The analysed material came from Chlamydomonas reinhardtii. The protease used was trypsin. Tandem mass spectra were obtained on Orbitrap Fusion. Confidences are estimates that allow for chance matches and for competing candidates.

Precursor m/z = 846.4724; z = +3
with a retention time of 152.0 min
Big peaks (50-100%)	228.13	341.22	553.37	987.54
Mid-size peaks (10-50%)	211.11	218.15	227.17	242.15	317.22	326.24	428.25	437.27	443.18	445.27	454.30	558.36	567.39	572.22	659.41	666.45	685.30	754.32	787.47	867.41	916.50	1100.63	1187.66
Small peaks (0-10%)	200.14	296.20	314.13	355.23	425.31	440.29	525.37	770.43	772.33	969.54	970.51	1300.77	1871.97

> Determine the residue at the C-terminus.
Lysine, written K.

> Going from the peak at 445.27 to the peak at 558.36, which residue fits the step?
The two peaks differ by 113.09; this matches leucine or isoleucine (L/I), residue mass 113.08.

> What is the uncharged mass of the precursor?
A neutral mass of 2536.395 Da follows from (m/z − 1.00728) × 3.

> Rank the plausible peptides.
{"VQLLVIPTDEELSIAEQTLQVAK": "firm"}

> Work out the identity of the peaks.
a_2 200.14
b_2-17 211.11
y_2 218.15
int(LL) 227.17
b_2 228.13
int(QL) 242.15
int(PTD) 314.13
y_3 317.22
int(LLV) 326.24
b_3 341.22
int(QLL) 355.23
y_4-17 428.25
b_4-17 437.27
int(PTDE) 443.18
y_4 445.27
b_4 454.30
a_5 525.37
b_5 553.37
y_5 558.36
int(PTDEE) 572.22
y_6 659.41
b_6 666.45
int(PTDEEL) 685.30
y_7-17 770.43
y_7 787.47
y_8 916.50
y_9-18 969.54
y_9-17 970.51
y_9 987.54
y_10 1100.63
y_11 1187.66
y_17 1871.97